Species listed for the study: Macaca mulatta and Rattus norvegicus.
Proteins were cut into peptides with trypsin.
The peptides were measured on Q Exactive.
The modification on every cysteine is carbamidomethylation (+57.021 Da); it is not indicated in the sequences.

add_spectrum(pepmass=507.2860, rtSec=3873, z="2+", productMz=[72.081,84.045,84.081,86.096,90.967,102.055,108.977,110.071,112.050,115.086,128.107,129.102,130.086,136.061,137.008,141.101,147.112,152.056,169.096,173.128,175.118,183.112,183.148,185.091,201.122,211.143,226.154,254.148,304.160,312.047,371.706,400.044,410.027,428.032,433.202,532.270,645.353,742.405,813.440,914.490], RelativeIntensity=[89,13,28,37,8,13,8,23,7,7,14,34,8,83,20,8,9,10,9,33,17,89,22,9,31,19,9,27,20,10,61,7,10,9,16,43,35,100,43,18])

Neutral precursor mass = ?
1012.557 Da, from (m/z − 1.00728) × 2.

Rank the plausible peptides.
VTAPLVEER (confidence 0.99)

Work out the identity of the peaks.
72.081 V immonium, 84.045 E-H2O immonium, 86.096 L/I immonium, 102.055 E immonium, 141.101 internal-AP-CO, 169.096 internal-AP, 173.128 a2, 175.118 y1, 183.112 b2-H2O, 183.148 internal-PL-CO, 201.122 b2, 211.143 internal-PL, 254.148 b3-H2O, 304.160 y2, 371.706 y6++, 433.202 y3, 532.270 y4, 645.353 y5, 742.405 y6, 813.440 y7, 914.490 y8

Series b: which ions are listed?
b2.

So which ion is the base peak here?
The m/z 742.405 peak is y6, meaning the last 6 residues (PLVEER), charge 1+.

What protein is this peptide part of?
Microtubule-associated protein tau (Mapt, P19332, Rattus norvegicus), residues 64 to 72.

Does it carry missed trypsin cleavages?
None.